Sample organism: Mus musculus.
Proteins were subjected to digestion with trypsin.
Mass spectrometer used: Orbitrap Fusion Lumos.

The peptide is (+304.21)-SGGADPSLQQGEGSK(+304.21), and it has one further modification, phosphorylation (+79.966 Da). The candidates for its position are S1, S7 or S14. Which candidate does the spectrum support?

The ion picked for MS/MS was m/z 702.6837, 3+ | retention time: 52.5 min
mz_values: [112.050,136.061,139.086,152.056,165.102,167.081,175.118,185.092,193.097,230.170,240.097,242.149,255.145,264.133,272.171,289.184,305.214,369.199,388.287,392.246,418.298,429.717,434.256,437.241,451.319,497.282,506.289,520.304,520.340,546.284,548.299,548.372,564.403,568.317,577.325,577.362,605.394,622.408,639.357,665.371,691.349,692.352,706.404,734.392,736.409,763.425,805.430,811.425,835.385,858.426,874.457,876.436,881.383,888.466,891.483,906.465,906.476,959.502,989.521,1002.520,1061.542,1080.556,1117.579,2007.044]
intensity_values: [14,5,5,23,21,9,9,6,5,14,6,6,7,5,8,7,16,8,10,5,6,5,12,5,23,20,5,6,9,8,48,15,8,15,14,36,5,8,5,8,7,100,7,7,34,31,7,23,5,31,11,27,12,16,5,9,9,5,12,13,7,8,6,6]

The modification lies on S14, hence (+304.21)-SGGADPSLQQGEGS(+79.97)K(+304.21). ion(s): b7 at 876.436, b8 at 989.521 and b9 at 1117.579 | fits: S14 | does not fit: S7. The signal assigned to b4 at 577.325, b5 at 692.352 and b7 at 876.436 is compatible with S14 and not with S1.

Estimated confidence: very high
Matched peaks: 289.184: y3-H3PO4 2+; 305.214: tag ion; 392.246: b1; 451.319: y1; 506.289: b3; 520.340: y2-H3PO4; 577.325: b4; 577.362: y3-H3PO4; 692.352: b5; 706.404: y4-H3PO4; 763.425: y5-H3PO4; 858.426: b7-H2O; 876.436: b7; 891.483: y6-H3PO4; 989.521: b8; 1117.579: b9